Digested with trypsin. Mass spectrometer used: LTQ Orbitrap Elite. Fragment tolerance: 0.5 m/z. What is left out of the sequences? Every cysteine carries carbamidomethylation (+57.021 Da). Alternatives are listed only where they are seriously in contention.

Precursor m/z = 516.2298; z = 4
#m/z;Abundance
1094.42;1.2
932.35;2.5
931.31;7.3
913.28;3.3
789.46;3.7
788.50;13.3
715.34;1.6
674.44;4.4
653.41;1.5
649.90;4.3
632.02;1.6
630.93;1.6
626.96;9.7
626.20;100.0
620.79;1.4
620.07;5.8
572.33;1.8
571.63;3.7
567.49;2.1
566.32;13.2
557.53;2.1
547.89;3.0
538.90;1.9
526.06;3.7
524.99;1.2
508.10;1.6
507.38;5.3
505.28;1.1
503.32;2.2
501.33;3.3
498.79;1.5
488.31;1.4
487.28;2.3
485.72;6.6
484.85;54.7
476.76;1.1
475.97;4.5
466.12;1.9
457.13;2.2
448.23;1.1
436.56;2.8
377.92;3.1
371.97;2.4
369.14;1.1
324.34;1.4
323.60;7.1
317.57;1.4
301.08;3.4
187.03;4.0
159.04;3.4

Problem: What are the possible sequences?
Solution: DAYHPMSEYPTYHTHGR
Conf.: very strong, 99%

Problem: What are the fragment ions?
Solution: 159.04 = a(2); 187.03 = b(2); 323.60 = y(8)(3+); 457.13 = b(8)-H2O(2+); 484.85 = y(8)(2+); 487.28 = b(4); 526.06 = y(13)(3+); 547.89 = b(9)(2+); 566.32 = y(9)(2+) or b(5)-H2O; 626.20 = y(15)(3+); 649.90 = y(16)(3+); 674.44 = y(11)(2+); 788.50 = y(13)(2+); 913.28 = b(8)-H2O; 931.31 = b(8); 932.35 = b(8) M+1; 1094.42 = b(9)

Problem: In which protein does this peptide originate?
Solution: Mucin-1 (MUC1, A0A8C0PE41), residues 483 to 499; the same sequence is also encoded elsewhere (other genes: 1).